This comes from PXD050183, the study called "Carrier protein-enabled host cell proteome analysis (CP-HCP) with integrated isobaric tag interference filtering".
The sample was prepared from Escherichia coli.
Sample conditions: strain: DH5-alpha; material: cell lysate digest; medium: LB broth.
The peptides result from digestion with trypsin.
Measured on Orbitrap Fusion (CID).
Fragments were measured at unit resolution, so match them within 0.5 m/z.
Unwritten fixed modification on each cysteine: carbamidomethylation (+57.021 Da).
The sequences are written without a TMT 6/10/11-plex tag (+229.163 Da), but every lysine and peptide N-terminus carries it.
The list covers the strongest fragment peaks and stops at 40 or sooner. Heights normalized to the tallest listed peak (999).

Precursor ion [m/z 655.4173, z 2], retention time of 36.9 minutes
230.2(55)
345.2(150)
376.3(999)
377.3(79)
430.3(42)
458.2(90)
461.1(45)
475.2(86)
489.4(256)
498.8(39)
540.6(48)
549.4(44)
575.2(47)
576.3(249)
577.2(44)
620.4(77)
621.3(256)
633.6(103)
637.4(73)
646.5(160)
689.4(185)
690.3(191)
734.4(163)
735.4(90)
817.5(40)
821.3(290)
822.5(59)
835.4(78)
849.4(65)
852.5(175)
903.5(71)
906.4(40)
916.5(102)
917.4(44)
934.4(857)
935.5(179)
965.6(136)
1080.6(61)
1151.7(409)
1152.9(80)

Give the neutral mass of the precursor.
Mass (neutral) 1308.820 Da, computed as (m/z − 1.00728) × 2.

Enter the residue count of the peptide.
Residues: 7.

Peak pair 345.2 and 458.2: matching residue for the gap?
Spacing 113.0 -> leucine or isoleucine (L/I), residue mass 113.1.

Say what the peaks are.
345.2 -> b1, 376.3 -> y1, 377.3 -> y1 13C, 430.3 -> a2, 458.2 -> b2, 475.2 -> y2, 576.3 -> y3, 577.2 -> y3 13C, 621.3 -> b3, 646.5 -> p-H2O^2, 689.4 -> y4, 734.4 -> b4, 735.4 -> b4 13C, 817.5 -> b5-H2O, 852.5 -> y5, 916.5 -> b6-H2O, 917.4 -> b6-H2O 13C, 934.4 -> b6, 935.5 -> b6 13C, 965.6 -> y6

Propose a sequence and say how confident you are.
1. DLYITVK (prob. 99%)

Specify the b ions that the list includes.
b1, b2, b3, b4 and b6.

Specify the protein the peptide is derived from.
Small ribosomal subunit protein uS9 (rpsI, P0A7X5), residues 62 to 68.